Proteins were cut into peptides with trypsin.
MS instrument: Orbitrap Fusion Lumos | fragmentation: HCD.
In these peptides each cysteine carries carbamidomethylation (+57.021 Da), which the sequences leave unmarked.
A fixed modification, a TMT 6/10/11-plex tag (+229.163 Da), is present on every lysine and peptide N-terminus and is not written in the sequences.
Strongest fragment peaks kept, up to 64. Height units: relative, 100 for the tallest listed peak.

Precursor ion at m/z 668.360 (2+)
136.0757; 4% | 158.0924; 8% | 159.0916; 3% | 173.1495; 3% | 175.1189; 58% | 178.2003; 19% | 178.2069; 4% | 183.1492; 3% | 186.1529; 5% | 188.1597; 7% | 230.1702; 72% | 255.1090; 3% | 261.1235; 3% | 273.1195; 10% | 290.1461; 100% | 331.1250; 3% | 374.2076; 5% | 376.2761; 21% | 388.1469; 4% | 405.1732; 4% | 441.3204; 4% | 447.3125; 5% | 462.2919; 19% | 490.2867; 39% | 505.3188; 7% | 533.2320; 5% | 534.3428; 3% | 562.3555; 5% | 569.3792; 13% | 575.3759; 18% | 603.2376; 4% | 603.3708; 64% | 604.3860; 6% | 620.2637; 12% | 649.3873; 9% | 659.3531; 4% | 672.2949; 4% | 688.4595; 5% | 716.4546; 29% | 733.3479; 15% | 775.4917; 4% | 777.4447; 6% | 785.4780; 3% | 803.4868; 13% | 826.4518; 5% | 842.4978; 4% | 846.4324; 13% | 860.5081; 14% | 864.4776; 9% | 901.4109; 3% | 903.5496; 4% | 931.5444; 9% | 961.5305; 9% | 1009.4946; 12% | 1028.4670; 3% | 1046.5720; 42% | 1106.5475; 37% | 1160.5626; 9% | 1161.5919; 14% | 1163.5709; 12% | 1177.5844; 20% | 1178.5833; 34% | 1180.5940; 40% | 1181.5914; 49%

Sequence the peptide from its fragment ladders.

The precursor appears at m/z 668.360 with charge 2+; its neutral mass is 1334.705 Da.

y ions in order from the C-terminus, measured from water plus a proton (19.018):
y1 175.1189: +156.1011 = R
y2 290.1461: +115.0272 = D
y3 405.1732: +115.0271 = D
y? 533.2320: +128.0588 = a gap that fits Q, or A + G (order open)
y? 620.2637: +87.0317 = S
y? 733.3479: +113.0842 = L/I
y? 846.4324: +113.0845 = L/I
y? 1009.4946: +163.0622 = Y
Delta (MH+ - last y): 326.22 = P with the terminal +229.16

b ions, from the N-terminus, starting at a proton (1.007):
b2 490.2867: +489.2794 = a gap that fits L/I + M(+15.99), or P + Y, after taking off the terminal +229.16 (order open)
b3 603.3708: +113.0841 = L/I
b4 716.4546: +113.0838 = L/I
b5 803.4868: +87.0322 = S
b6 860.5081: +57.0213 = G
b7 931.5444: +71.0363 = A
b8 1046.5720: +115.0276 = D
b9 1161.5919: +115.0199 = D
Delta (MH+ - H2O - last b): 156.11 = R

The sequence assigned to this spectrum is PYLISGADDR, and its computed mass is 1334.703 Da. The steps do not tell L from I, so the letters chosen there are not shown by the ladders.

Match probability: 99%
Assignments: 290.1461 [y2]; 230.1702 [tag ion]; 603.3708 [b3]; 175.1189 [y1]; 1046.5720 [b8]; 490.2867 [b2]; 716.4546 [b4]; 462.2919 [a2]; 575.3759 [a3]; 733.3479 [y7]; 860.5081 [b6]; 1161.5919 [b9]; 803.4868 [b5]; 846.4324 [y8]; 620.2637 [y6]; 1009.4946 [y9]; 273.1195 [y2-NH3]; 931.5444 [b7]; 158.0924 [y1-NH3]; 688.4595 [a4]; 533.2320 [y5]; 388.1469 [y3-NH3]; 903.5496 [a7]; 136.0757 [Imm-Y]; 842.4978 [b6-H2O]; 603.2376 [y6-NH3]; 659.3531 [precursor-H2O++]; 775.4917 [a5]; 405.1732 [y3]; 785.4780 [b5-H2O]; 331.1250 [internal-SGAD]